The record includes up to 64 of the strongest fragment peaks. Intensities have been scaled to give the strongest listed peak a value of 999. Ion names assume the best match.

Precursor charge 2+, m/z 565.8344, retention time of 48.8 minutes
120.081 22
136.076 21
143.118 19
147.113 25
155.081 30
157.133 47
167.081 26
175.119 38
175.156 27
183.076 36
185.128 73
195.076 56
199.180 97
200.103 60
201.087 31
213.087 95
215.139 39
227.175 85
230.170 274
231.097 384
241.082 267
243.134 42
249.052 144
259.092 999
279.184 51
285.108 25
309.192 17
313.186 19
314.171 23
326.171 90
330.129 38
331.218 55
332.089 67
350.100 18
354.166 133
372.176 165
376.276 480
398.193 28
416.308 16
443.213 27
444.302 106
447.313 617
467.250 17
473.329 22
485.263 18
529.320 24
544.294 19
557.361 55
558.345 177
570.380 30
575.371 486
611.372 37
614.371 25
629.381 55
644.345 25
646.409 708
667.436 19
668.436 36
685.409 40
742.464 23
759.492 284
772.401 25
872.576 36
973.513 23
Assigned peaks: y1 +K[+229.1629] = 376.28 | y2 +A = 447.31 | y3 +Q = 575.37 | y4 +A = 646.41 | y5 +L = 759.49 | y6 +I = 872.58 | b2 +EE = 259.09 | b3 +I = 372.18 | b4 +L = 485.26 | y3-H2O = 557.36 | y3-NH3 = 558.35 | y4-NH3 = 629.38 | y5-NH3 = 742.46 | b2-H2O = 241.08 | b3-H2O = 354.17 | b4-H2O = 467.25 | a2 = 231.10 | int LA-CO = 157.13 | int LA = 185.13 | int IL-CO = 199.18 | int AQ = 200.10 | int EI-CO = 215.14 | int IL = 227.18 | int EI = 243.13 | int LAQ = 313.19 | intact tag = 230.17
Peptide matches: {"EEILAQAK[+229.1629]": "99%"}
Molecular formula: C47[13C]4H88N11[15N]O16; Calculated mass: 1129.6546 Da; Error: -0.3 ppm; Explained intensity: 79%; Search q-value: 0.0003; Species: Homo sapiens; Neutral mass: 1129.654 Da; Residues whose order the peaks leave open: none

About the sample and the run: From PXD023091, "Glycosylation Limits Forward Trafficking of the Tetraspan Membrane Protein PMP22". Sample species: Homo sapiens. The study asks how N-glycosylation and ER quality control factors limit plasma membrane trafficking of PMP22 and its Charcot-Marie-Tooth disease variants. Myc-tagged wild type, glycosylation-deficient N41Q and unstable L16P PMP22 were expressed in HEK293 cells and co-immunoprecipitated with anti-myc beads; interacting proteins were quantified by TMT 6-plex against mock (untagged) controls. Experimental condition: strain: HEK293; material: cell lysate; treatment: anti-myc co-immunoprecipitation (PMP22 bait); extract: anti-myc immunoprecipitate; method: TMT 6-plex, MudPIT LC-MS/MS. The digest was prepared with trypsin. Fragmentation: HCD.